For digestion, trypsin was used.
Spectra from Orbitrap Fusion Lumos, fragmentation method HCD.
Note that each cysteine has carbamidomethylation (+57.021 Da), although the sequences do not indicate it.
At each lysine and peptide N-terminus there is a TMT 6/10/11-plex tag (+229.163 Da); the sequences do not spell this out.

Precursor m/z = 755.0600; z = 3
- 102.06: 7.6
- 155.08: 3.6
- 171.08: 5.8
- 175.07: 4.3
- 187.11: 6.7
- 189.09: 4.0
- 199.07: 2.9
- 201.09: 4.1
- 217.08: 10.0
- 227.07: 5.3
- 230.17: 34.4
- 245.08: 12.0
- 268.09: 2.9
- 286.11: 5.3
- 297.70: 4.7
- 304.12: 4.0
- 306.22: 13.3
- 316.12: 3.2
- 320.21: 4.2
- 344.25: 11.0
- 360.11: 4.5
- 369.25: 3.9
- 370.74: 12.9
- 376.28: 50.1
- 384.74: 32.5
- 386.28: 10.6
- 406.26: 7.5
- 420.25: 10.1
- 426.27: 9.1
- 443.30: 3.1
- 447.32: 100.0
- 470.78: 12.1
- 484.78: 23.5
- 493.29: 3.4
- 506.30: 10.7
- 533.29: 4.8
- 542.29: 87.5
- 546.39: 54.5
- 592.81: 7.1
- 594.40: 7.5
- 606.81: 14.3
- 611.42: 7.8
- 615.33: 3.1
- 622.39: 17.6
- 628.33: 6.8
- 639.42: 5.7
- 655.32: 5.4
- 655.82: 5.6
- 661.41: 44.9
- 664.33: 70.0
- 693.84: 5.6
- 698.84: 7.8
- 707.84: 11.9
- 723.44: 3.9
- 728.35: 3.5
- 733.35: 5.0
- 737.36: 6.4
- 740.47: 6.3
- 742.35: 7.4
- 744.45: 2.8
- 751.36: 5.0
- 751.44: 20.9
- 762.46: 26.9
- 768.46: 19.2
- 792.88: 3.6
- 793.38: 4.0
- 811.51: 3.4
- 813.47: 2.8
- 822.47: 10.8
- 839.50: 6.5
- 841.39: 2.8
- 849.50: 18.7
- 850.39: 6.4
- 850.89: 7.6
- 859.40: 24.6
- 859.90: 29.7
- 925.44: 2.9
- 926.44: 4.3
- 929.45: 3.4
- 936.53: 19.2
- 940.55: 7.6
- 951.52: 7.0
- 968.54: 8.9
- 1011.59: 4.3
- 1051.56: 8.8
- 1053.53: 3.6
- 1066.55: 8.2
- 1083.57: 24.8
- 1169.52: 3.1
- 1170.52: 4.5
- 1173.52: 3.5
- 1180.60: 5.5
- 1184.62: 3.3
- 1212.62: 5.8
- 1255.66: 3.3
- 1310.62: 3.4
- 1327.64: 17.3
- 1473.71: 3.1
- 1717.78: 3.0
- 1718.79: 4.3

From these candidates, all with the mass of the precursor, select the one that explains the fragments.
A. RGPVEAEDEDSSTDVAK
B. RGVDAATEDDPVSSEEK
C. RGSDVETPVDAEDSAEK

A
Ion types: b and y; matched: 29 for A, 4 for B and 3 for C.

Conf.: secure
Explained peaks: y1 376.28, y2 447.32, y3 546.39, y4 661.41, y5 762.46, y6 849.50, y7 936.53, y8 1051.56, y9 1180.60, b1 386.28, b2 443.30, b4 639.42, b4++ 320.21, b5 768.46, b5++ 384.74, b6 839.50, b6++ 420.25, b7 968.54, b7++ 484.78, b8 1083.57, b8++ 542.29, b9 1212.62, b9++ 606.81, b10 1327.64, b10++ 664.33, b11++ 707.84, b12++ 751.36, b14 1717.78, b14++ 859.40, y5-H2O 744.45, b2-NH3 426.27, b4-NH3 622.39, b5-NH3 751.44, b6-NH3 822.47, b7-NH3 951.52, b8-NH3 1066.55, b8-H2O++ 533.29, b10-NH3 1310.62, b10-H2O++ 655.32, b11-H2O++ 698.84, b12-H2O++ 742.35, b13-H2O++ 792.88, b14-H2O++ 850.39, a4 611.42, a5 740.47, a6 811.51, a7 940.55, a9 1184.62, int(GP) 155.08, int(ST-H2O) 171.08, int(SS) 175.07, int(ST) 189.09, int(TD-H2O) 199.07, int(EA) 201.09, int(TD) 217.08, int(ED-H2O) 227.07, int(ED) 245.08, int(STD-H2O) 286.11, int(STD) 304.12, int(AED) 316.12, int(DED) 360.11, immonium E 102.06, intact tag 230.17, b10-H2O++ isotope 655.82, b13-H2O++ isotope 793.38, b14-H2O++ isotope 850.89, b14++ isotope 859.90, b14 isotope 1718.79